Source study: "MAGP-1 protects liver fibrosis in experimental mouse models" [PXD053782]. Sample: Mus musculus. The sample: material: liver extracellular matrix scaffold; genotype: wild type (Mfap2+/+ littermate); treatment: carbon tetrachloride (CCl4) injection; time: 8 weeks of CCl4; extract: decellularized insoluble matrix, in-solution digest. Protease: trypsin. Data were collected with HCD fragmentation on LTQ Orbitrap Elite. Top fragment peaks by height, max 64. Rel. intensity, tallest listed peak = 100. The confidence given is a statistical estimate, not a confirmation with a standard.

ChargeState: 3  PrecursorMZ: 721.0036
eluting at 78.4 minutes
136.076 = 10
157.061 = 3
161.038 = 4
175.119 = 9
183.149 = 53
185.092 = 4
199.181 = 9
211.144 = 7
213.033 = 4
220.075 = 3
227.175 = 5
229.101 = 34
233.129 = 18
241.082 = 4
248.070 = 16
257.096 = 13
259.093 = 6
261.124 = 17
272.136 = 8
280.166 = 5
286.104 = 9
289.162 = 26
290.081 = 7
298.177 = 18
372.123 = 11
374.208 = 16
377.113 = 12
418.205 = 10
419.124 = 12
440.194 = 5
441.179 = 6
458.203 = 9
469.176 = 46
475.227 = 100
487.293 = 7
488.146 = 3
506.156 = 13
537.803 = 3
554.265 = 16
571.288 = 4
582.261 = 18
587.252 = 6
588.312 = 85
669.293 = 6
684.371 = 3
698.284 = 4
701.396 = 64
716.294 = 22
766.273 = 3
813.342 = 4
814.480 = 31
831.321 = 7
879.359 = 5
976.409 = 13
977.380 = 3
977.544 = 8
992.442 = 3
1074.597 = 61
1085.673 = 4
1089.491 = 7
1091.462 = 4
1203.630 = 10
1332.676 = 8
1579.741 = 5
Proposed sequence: C(+39.99)IDPISC(+57.02)EEPYLLIGENR
P(correct): 0.75
Measured neutral mass: 2159.989 Da
Fragment annotation:
136.076 → immonium Y
175.119 → y(1)+
183.149 → PI-CO internal
199.181 → LL-CO internal
211.144 → PI internal
220.075 → SC(+57.02)-CO internal
227.175 → LL internal
229.101 → a(2)+
233.129 → PY-CO internal
241.082 → EE-H2O internal
248.070 → SC(+57.02) internal
257.096 → b(2)+
259.093 → EE internal
261.124 → PY internal
272.136 → y(2)-NH3+
280.166 → PIS-H2O internal
289.162 → y(2)+
290.081 → C(+57.02)E internal
298.177 → PIS internal
372.123 → b(3)+
374.208 → PYL internal
377.113 → SC(+57.02)E internal
418.205 → y(3)+
419.124 → C(+57.02)EE internal
441.179 → a(4)+
458.203 → y(4)-NH3+
469.176 → b(4)+
475.227 → y(4)+
487.293 → PYLL internal
506.156 → SC(+57.02)EE internal
537.803 → y(9)++
554.265 → a(5)+
571.288 → y(5)-NH3+
582.261 → b(5)+
587.252 → PISC(+57.02)E internal
588.312 → y(5)+
669.293 → b(6)+
684.371 → y(6)-NH3+
701.396 → y(6)+
716.294 → PISC(+57.02)EE internal
814.480 → y(7)+
977.544 → y(8)+
1074.597 → y(9)+
1203.630 → y(10)+
1332.676 → y(11)+
1579.741 → y(13)+